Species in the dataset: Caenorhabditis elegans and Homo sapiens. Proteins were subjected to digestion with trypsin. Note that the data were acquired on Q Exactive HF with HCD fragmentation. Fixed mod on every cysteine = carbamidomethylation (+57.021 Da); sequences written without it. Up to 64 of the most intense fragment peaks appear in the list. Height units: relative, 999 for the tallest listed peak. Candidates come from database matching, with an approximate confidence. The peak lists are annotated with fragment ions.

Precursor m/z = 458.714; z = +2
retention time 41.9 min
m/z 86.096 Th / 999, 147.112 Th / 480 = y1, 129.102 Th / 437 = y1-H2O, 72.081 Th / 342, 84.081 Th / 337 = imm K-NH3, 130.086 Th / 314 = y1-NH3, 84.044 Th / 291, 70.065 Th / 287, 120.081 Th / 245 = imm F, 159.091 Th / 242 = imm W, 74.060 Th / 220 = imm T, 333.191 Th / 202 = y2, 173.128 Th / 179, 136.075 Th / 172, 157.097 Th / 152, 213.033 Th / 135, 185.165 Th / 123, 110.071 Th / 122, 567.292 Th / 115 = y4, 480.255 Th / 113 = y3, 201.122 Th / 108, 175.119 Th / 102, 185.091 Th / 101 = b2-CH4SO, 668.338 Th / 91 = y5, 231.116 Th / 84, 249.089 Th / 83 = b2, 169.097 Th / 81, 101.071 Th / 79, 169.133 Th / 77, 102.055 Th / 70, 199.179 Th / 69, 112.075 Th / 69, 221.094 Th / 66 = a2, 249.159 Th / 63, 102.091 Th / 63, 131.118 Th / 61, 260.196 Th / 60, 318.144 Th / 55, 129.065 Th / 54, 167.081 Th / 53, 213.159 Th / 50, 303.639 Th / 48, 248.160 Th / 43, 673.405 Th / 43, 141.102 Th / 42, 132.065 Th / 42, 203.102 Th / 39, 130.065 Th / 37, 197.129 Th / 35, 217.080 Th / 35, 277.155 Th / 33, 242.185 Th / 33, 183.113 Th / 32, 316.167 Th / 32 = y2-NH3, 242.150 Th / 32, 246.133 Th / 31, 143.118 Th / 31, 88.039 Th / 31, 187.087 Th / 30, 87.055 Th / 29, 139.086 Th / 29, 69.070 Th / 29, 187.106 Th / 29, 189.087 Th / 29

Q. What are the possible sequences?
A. M(ox)TTSFWK (confidence 99%)

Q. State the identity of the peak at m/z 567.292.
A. That's y4 at m/z 567.292, in other words the last 4 residues (SFWK), charge 1+.

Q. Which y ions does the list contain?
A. y1, y2, y3, y4 and y5.

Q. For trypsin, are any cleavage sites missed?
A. Zero.

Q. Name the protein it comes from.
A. Large ribosomal subunit protein bL35m (MRPL35, Q9NZE8, Homo sapiens), residues 161 to 167.